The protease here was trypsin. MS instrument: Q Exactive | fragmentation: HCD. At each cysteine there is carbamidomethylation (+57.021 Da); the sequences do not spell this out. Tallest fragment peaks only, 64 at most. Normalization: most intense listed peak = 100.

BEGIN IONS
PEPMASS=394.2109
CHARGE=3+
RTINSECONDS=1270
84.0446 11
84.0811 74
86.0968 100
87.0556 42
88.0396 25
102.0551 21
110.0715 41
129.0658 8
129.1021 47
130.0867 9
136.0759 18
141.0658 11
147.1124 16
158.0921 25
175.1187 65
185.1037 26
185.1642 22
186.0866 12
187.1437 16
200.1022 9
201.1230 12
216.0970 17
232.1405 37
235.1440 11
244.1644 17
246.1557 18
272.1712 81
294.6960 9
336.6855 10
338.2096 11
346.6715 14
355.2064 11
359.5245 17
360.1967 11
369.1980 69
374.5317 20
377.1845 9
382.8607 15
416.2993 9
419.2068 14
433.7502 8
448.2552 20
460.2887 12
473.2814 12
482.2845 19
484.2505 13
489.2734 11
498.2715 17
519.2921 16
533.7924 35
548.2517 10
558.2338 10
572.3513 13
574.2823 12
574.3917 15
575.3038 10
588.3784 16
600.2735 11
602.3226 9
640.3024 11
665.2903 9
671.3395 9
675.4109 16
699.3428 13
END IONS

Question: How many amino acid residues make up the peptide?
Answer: It contains 10 residues.

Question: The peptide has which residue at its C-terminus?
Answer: R, that is, arginine.

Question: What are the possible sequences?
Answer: NAEREVIHGR
Certainty: 99%

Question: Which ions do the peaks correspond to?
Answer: 84.0446 is immonium E-H2O, 86.0968 is immonium L/I, 87.0556 is a1, 102.0551 is immonium E, 110.0715 is immonium H, 158.0921 is a2, 175.1187 is y1, 185.1037 is y3++, 186.0866 is b2, 232.1405 is y2, 369.1980 is y3, 433.7502 is y7++, 482.2845 is y4, 489.2734 is y8-H2O++, 498.2715 is y8++, 533.7924 is y9++, 600.2735 is b5, 699.3428 is b6

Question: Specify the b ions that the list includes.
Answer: b2, b5 and b6.

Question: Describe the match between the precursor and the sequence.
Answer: Calculated m/z: 394.2109; error: 0.0 ppm.

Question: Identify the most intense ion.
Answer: The peak at m/z 86.0968 is immonium L/I: the immonium ion of leucine or isoleucine.

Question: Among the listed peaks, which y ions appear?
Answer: y1, y2, y3, y4, y7, y8 and y9.